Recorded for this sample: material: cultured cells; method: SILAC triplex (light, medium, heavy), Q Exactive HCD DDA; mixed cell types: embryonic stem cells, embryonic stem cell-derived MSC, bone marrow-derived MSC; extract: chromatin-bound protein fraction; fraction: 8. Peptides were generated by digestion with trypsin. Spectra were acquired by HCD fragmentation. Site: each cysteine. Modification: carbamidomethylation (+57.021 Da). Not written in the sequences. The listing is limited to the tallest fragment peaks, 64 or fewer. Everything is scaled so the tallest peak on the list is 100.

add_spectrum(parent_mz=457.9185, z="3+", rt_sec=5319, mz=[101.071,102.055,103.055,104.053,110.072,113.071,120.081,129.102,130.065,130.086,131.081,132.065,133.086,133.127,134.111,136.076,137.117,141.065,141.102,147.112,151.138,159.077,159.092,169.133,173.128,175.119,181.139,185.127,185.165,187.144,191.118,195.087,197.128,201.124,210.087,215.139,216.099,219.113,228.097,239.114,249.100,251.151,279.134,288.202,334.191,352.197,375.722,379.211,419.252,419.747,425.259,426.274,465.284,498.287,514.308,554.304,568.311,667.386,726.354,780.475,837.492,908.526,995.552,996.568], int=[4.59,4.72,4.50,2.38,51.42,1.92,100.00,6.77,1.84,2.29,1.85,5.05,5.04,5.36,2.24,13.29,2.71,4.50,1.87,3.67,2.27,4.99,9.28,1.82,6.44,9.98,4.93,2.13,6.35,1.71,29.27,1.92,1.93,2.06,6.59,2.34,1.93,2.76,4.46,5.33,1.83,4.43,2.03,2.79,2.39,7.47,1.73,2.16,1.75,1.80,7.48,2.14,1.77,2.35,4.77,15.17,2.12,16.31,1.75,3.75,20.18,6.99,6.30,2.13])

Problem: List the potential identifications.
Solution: {"AFGTSAGLIEHIR": 0.99}

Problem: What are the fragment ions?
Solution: 102.055 [imm E], 110.072 [imm H], 120.081 [imm F], 131.081 [internal GT-CO], 141.065 [internal GT-H2O], 159.077 [internal GT], 175.119 [y1], 191.118 [a2], 216.099 [internal SAG], 219.113 [b2], 251.151 [internal HI], 288.202 [y2], 419.252 [y7^2+], 425.259 [y3], 498.287 [y9^2+], 554.304 [y4], 568.311 [y11-H2O^2+], 667.386 [y5], 780.475 [y6], 837.492 [y7], 908.526 [y8], 995.552 [y9]

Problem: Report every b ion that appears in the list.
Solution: b2.

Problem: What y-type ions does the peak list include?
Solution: y1, y2, y3, y4, y5, y6, y7, y8 and y9.